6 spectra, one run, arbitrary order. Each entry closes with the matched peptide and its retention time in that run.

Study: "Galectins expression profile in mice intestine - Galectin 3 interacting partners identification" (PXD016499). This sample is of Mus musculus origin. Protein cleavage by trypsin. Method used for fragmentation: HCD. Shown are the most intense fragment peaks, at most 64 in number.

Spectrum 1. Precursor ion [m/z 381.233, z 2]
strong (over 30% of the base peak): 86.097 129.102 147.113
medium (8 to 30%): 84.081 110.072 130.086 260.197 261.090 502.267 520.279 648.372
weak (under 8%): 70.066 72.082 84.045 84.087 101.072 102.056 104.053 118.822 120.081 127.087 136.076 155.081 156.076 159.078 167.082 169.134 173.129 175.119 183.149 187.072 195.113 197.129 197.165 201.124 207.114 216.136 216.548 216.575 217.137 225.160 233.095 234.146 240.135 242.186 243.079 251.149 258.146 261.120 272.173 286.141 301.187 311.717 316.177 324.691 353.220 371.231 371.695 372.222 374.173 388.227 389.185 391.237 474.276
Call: TVGLMIK
How sure: 95%
Alternatives: n/a
Identified fragments:
* 147.113 = y1 +K
* 260.197 = y2 +I
* 391.237 = y3 +M
* 201.124 = b2 +TV
* 258.146 = b3 +G
* 371.231 = b4 +L
* 502.267 = b5 +M
* 129.102 = y1-H2O
* 130.086 = y1-NH3
* 242.186 = y2-H2O
* 240.135 = b3-H2O
* 353.220 = b4-H2O
* 173.129 = a2
* 474.276 = a5
* 72.082 = V immonium
* 84.081 = K-NH3 immonium
* 86.097 = L/I immonium
* 104.053 = M immonium
Elution time: 22.4 minutes

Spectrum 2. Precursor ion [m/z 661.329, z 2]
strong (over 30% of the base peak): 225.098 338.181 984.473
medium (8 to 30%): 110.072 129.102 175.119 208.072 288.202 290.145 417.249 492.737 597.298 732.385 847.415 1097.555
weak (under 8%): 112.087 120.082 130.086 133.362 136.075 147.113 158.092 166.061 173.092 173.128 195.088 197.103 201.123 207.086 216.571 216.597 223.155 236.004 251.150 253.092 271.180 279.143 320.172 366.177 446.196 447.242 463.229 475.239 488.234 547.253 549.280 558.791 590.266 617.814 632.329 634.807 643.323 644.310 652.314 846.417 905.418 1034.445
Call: SHIHDSLDELR
How sure: 99%
Alternatives: n/a
Identified fragments:
* 175.119 = y1 +R
* 288.202 = y2 +L
* 417.249 = y3 +E
* 732.385 = y6 +SLD
* 847.415 = y7 +D
* 984.473 = y8 +H
* 492.737 = y8++
* 1097.555 = y9 +I
* 549.280 = y9++
* 617.814 = y10++ +H
* 225.098 = b2 +SH
* 338.181 = b3 +I
* 475.239 = b4 +H
* 590.266 = b5 +D
* 905.418 = b8 +SLD
* 1034.445 = b9 +E
* 158.092 = y1-NH3
* 271.180 = y2-NH3
* 207.086 = b2-H2O
* 320.172 = b3-H2O
* 197.103 = a2
* 447.242 = a4
* 652.314 = precursor-H2O++
* 173.128 = int(SL-CO)
* 201.123 = int(SL)
* 223.155 = int(HI-CO)
* 251.150 = int(HI)
* 253.092 = int(HD)
* 366.177 = int(IHD)
* 110.072 = H immonium
* 112.087 = R-NH3 immonium
Elution time: 30.8 minutes

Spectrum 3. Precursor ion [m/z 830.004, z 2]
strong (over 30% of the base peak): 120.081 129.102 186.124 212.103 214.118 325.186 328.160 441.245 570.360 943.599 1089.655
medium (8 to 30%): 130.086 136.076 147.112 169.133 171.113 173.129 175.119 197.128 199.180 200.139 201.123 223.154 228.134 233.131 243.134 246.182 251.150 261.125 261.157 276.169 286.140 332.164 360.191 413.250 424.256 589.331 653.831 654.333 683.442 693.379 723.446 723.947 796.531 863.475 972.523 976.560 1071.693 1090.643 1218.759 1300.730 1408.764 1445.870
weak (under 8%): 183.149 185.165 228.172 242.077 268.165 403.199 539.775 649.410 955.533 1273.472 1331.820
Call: NVNIFKFIIPNIVK
How sure: 99%
Alternatives: n/a
Identified fragments:
* 147.112 = y1 +K
* 246.182 = y2 +V
* 570.360 = y5 +PNI
* 683.442 = y6 +I
* 796.531 = y7 +I
* 943.599 = y8 +F
* 1071.693 = y9 +K
* 1218.759 = y10 +F
* 1331.820 = y11 +I
* 1445.870 = y12 +N
* 723.446 = y12++
* 214.118 = b2 +NV
* 328.160 = b3 +N
* 441.245 = b4 +I
* 863.475 = b7 +FKF
* 976.560 = b8 +I
* 1089.655 = b9 +I
* 1300.730 = b11 +PN
* 129.102 = y1-H2O
* 130.086 = y1-NH3
* 228.172 = y2-H2O
* 186.124 = a2
* 413.250 = a4
* 200.139 = int(NI-CO)
* 212.103 = int(PN)
* 228.134 = int(NI)
* 261.157 = int(IF)
* 276.169 = int(FK)
* 325.186 = int(IPN)
* 424.256 = int(PNIV)
* 120.081 = F immonium
* 723.947 = y12++ M+1
Elution time: 90.4 minutes

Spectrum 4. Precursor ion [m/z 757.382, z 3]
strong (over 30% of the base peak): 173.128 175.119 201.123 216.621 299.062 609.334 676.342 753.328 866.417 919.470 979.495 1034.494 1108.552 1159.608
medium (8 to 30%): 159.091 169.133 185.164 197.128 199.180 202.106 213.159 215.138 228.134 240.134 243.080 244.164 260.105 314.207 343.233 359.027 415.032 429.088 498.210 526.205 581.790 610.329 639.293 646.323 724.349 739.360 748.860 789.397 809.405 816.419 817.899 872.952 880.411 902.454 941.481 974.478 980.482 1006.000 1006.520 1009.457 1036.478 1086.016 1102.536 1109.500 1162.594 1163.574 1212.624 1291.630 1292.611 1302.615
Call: VC[+57.0215]EHLNLLEKDYFGLTYR
How sure: 99%
Alternatives: n/a
Identified fragments:
* 175.119 = y1 +R
* 609.334 = y5
* 919.470 = y7 +YF
* 1034.494 = y8 +D
* 1162.594 = y9 +K
* 581.790 = y9++
* 1291.630 = y10 +E
* 646.323 = y10++
* 816.419 = y13++ +NLL
* 872.952 = y14++ +L
* 941.481 = y15++ +H
* 1006.000 = y16++ +E
* 1086.016 = y17++ +C[+57.0215]
* 260.105 = b2 +VC[+57.0215]
* 526.205 = b4 +EH
* 639.293 = b5 +L
* 753.328 = b6 +N
* 866.417 = b7 +L
* 979.495 = b8 +L
* 1108.552 = b9 +E
* 676.342 = b11++ +KD
* 902.454 = y7-NH3
* 748.860 = b12-H2O++
* 498.210 = a4
* 197.128 = int(LT-H2O)
* 215.138 = int(LT)
* 228.134 = int(LN)
Elution time: 69.2 minutes

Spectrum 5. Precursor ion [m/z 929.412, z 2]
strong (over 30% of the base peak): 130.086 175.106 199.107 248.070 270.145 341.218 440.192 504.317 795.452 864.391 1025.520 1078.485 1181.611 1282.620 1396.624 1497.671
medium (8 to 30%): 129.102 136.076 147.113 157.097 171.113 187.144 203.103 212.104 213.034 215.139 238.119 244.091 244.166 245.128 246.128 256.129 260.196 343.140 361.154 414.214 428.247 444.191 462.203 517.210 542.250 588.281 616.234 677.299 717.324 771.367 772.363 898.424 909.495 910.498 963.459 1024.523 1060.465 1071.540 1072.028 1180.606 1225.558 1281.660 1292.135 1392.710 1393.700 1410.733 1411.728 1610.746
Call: SC[+57.0215]LTNGFDVFEC[+57.0215]SPPK
How sure: 99%
Alternatives: n/a
Identified fragments:
* 147.113 = y1 +K
* 244.166 = y2 +P
* 341.218 = y3 +P
* 428.247 = y4 +S
* 588.281 = y5 +C[+57.0215]
* 717.324 = y6 +E
* 864.391 = y7 +F
* 963.459 = y8 +V
* 1078.485 = y9 +D
* 1225.558 = y10 +F
* 1396.624 = y12 +NG
* 1497.671 = y13 +T
* 1610.746 = y14 +L
* 248.070 = b2 +SC[+57.0215]
* 361.154 = b3 +L
* 462.203 = b4 +T
* 129.102 = y1-H2O
* 130.086 = y1-NH3
* 1060.465 = y9-H2O
* 343.140 = b3-H2O
* 444.191 = b4-H2O
* 616.234 = b6-NH3
Another precursor seems to contribute: TTPTGWTLDQC[+57.0215]IQTGVDNPGHPFIK/3 at m/z 928.45, with b2 203.103, y2 260.196, y4 504.317, y7 795.452, y8 909.495, y9 1024.523, y11 1180.606, y12 1281.660
Elution time: 73.7 minutes

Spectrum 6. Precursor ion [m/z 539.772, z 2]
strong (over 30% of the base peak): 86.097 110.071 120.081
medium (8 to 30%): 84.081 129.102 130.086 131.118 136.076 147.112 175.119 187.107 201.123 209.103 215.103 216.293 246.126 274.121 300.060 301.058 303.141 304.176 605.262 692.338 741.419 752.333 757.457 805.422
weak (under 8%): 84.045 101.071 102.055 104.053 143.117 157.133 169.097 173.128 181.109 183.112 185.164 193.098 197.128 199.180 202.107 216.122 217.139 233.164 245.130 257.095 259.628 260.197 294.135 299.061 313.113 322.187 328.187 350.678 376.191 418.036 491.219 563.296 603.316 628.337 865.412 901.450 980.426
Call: IC[+57.0215]LEIM[+15.9949]QR
How sure: 99%
Alternatives: n/a
Identified fragments:
* 175.119 = y1 +R
* 563.296 = y4 +IM[+15.9949]Q
* 692.338 = y5 +E
* 805.422 = y6 +L
* 274.121 = b2 +IC[+57.0215]
* 628.337 = y5-CH4SO
* 741.419 = y6-CH4SO
* 901.450 = y7-CH4SO
* 246.126 = a2
* 84.045 = E-H2O immonium
* 86.097 = L/I immonium
* 101.071 = Q immonium
* 102.055 = E immonium
* 104.053 = M immonium
Another precursor seems to contribute: VDLFNDSNR/2 at m/z 540.26, with b2 215.103, b3 328.187, y3 376.191, y4 491.219, y5 605.262, y6 752.333, y7 865.412
Elution time: 47.9 minutes